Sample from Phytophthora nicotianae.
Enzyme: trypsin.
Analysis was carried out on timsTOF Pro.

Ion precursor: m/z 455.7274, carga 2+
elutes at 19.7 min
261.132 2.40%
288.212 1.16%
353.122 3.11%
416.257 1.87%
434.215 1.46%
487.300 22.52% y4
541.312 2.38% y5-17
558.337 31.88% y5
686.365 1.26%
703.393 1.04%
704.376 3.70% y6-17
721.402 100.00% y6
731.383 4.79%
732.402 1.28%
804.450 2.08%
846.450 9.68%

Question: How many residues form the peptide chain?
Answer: Number of residues: 7.

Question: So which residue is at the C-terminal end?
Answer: R (arginine).

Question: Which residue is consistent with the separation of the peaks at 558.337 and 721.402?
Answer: The gap comes to 163.065. The residue that fits is tyrosine (Y), residue mass 163.063.

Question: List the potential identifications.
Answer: (ac)-M(ox)YAAQLR
Est. probability: 0.99